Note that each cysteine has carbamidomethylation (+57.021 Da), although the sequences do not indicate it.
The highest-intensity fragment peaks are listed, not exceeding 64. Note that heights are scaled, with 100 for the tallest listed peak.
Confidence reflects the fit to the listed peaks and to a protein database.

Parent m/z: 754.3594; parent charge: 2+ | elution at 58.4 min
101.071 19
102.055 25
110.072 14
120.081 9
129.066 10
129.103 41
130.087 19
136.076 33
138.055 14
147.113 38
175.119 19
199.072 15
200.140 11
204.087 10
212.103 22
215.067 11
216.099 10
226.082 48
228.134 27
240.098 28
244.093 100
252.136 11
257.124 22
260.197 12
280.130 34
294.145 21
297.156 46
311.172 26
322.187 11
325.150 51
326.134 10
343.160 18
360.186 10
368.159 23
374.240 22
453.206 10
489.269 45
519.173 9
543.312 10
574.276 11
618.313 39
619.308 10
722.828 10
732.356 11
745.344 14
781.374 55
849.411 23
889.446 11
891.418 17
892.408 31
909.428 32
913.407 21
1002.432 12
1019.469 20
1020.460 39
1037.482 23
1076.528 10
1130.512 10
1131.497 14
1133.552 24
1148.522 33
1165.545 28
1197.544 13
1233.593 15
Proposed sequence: ENVQQQYEDNIK
Chance of being right: 90%
Formula: C63H98N18O25 | Monoisotopic mass: 1506.6951 Da | Mass error: +6.1 ppm | Matched intensity: 63% | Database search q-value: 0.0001 | Protein match: Urocanate hydratase (DPMN_005635, A0A9D4MSN1) | Neutral mass: 1506.704 Da | Order not shown by the fragments: E1-N2
Fragment annotation:
  101.071 immonium Q
  102.055 a1
  129.103 y1-H2O
  130.087 y1-NH3
  136.076 immonium Y
  147.113 y1
  200.140 internal VQ-CO
  216.099 a2
  226.082 b2-H2O
  228.134 internal VQ
  244.093 b2
  257.124 internal QQ
  260.197 y2
  325.150 b3-H2O
  326.134 b3-NH3
  343.160 b3
  374.240 y3
  453.206 b4-H2O
  489.269 y4
  574.276 y9-H2O²⁺
  618.313 y5
  745.344 precursor-H2O²⁺
  781.374 y6
  891.418 y7-H2O
  892.408 y7-NH3
  909.428 y7
  1002.432 b8-NH3
  1019.469 y8-H2O
  1020.460 y8-NH3
  1037.482 y8
  1148.522 y9-NH3
  1165.545 y9

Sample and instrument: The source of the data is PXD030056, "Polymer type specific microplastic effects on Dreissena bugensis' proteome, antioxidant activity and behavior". organism=Dreissena rostriformis bugensis. Recorded for this sample: material: digestive gland. The proteins underwent trypsin digestion. The instrument used was Q Exactive HF-X.